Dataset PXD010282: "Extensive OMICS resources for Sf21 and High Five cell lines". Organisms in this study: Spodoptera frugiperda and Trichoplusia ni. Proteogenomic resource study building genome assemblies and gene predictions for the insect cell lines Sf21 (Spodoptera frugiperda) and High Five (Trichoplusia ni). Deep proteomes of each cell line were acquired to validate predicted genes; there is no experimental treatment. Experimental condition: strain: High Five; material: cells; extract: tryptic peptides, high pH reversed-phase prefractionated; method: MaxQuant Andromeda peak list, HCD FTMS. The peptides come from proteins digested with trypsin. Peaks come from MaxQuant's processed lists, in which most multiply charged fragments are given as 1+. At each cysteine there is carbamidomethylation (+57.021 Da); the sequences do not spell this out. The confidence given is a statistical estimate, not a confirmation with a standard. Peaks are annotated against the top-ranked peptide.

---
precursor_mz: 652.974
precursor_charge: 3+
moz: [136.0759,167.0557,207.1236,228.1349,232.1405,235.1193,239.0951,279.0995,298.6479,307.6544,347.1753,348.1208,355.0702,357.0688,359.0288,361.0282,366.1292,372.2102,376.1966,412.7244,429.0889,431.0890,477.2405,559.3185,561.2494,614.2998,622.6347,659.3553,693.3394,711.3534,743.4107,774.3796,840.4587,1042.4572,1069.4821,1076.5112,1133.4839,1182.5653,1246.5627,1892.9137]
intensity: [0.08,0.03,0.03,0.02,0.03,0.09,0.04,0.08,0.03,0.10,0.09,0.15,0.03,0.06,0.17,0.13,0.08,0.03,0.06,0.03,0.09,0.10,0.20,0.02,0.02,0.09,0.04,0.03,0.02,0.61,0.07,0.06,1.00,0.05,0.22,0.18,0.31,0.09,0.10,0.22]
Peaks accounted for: 232.1405 -> y2 +GR; 376.1966 -> y4 +GS; 477.2405 -> y5 +T; 614.2998 -> y6 +H; 307.6544 -> y6^2; 711.3534 -> y7 +P; 412.7244 -> y8^2 +L; 659.3553 -> b5; 774.3796 -> b6 +D; 1133.4839 -> b9 +EDD; 1246.5627 -> b10 +L; 298.6479 -> y6-H2O^2; 693.3394 -> y7-H2O; 347.1753 -> y7-H2O^2; 1069.4821 -> b9-CH4SO; 1182.5653 -> b10-CH4SO
Match: M(ox)RELLDEDDLPHTGSGR (confidence 99%)
Mods: oxidation on M1 | Explained intensity: 43% | From protein: Cyclin-H (LOC113501981, A0A7E5WFD6)